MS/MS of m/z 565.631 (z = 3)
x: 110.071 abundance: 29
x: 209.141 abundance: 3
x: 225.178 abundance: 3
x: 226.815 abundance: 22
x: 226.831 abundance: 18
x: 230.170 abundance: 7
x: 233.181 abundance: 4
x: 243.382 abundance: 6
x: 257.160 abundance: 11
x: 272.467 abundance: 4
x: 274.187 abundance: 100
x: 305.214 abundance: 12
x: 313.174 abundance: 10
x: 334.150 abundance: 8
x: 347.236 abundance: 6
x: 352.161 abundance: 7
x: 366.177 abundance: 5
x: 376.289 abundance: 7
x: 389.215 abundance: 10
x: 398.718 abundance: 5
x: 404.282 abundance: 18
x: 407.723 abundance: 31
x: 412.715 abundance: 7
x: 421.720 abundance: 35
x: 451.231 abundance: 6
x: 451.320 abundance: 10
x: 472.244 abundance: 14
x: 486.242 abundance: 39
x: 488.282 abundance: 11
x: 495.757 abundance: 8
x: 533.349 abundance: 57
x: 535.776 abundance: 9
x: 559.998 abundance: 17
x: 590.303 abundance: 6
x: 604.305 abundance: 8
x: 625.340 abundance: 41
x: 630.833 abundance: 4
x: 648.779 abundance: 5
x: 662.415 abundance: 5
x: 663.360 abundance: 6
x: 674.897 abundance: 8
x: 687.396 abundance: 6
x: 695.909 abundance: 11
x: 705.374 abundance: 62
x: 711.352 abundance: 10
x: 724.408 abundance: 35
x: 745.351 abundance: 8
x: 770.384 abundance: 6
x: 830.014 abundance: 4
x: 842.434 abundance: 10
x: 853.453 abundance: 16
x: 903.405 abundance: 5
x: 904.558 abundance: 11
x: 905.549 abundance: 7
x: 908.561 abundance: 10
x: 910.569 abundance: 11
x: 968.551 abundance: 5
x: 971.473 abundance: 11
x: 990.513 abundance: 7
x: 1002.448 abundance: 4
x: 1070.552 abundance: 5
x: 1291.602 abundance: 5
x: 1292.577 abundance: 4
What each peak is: 274.187: y2 | 389.215: y3 | 488.282: y4 | 625.340: y5 | 313.174: y5^2+ | 724.408: y6 | 853.453: y7 | 990.513: y8 | 495.757: y8^2+ | 1291.602: y11 | 404.282: b1 | 705.374: b4 | 842.434: b5 | 421.720: b5^2+ | 971.473: b6 | 486.242: b6^2+ | 1070.552: b7 | 535.776: b7^2+ | 604.305: b8^2+ | 711.352: b10^2+ | 257.160: y2-NH3 | 412.715: b5-H2O^2+ | 376.289: a1 | 352.161: int(HVD) | 366.177: int(HEV) | 451.231: int(VHVD) | 110.071: Imm-H | 305.214: intact tag
What it could be:
1. [+304.2071]-VGEDHEVHVDVR | 99%
Modified residues: a TMTpro tag on the N-terminus; Calculated monoisotopic mass: 1693.8708 Da; Share of listed intensity explained: 61%; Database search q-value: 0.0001; Residues whose order the peaks leave open: G2-D4, V11-R12

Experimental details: Proteins were cut into peptides with trypsin. Instrument of acquisition: Orbitrap Fusion Lumos.